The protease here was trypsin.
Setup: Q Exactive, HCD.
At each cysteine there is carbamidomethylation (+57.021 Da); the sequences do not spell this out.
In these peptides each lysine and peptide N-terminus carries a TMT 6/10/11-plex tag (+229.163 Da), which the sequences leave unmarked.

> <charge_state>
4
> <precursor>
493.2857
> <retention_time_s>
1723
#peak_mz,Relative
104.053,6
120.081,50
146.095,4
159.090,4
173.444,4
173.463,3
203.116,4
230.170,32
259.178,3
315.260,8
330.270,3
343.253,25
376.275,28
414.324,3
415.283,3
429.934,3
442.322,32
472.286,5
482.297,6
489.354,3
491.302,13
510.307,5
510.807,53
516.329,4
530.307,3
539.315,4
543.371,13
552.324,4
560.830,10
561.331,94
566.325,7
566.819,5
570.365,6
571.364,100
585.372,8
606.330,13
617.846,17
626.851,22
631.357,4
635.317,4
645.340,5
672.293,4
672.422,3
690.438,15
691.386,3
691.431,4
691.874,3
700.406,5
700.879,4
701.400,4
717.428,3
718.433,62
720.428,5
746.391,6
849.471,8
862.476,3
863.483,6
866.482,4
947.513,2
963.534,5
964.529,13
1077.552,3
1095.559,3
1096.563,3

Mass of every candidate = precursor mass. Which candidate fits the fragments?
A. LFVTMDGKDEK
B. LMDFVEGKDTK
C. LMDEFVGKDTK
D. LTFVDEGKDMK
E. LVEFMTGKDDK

It's E: LVEFMTGKDDK. Matched fragment ions of the b and y series: 4 for A, 2 for B, 2 for C, 3 for D and 12 for E.

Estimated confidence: high, 99%
Peak assignments: 104.053 [imm(M)] | 120.081 [imm(F)] | 230.170 [tag ion] | 315.260 [a1] | 343.253 [b1] | 376.275 [y1] | 414.324 [a2] | 415.283 [internal GK] | 442.322 [b2] | 482.297 [y4^2] | 491.302 [y2] | 510.807 [y5^2] | 543.371 [a3] | 552.324 [y6-18^2] | 561.331 [y6^2] | 571.364 [b3] | 606.330 [y3] | 617.846 [y7-18^2] | 626.851 [y7^2] | 631.357 [internal TGKD] | 645.340 [internal GKDD] | 690.438 [a4] | 691.386 [y8-18^2] | 691.874 [y8-17^2] | 718.433 [b4] | 849.471 [b5]